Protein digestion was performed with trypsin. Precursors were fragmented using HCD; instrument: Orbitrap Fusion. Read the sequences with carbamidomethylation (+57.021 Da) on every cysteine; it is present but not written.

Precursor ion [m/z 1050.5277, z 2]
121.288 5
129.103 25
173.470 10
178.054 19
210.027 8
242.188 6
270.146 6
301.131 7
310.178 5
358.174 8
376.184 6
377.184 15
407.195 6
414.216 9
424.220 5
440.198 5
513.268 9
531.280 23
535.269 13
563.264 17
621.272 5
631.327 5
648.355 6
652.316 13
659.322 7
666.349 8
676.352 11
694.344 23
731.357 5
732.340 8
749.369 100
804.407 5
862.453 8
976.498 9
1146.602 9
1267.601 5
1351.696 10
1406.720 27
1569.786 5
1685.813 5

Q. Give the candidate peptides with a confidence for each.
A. SSLKDYPYGINLPPMNYK
Reliability: almost certain, 99%

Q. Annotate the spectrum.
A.
y1-H2O: 129.103
internal-LK: 242.188
b3-H2O: 270.146
y2: 310.178
y3-NH3: 407.195
y3: 424.220
internal-PPMN: 440.198
b5-H2O: 513.268
b5: 531.280
y5: 652.316
a6: 666.349
b12(2+): 676.352
b6: 694.344
y6-NH3: 732.340
y6: 749.369
y7: 862.453
y8: 976.498
y10: 1146.602
b12: 1351.696
y12: 1406.720
y13: 1569.786

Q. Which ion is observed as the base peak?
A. The ion observed at m/z 749.369 is y6. It represents the last 6 residues (PPMNYK), charge 1+.

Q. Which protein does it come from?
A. Putative hydroxylamine oxidoreductase hao (hao, Q1Q5N7, Kuenenia stuttgartiensis), residues 345 to 362.

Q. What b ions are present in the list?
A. b5, b6 and b12.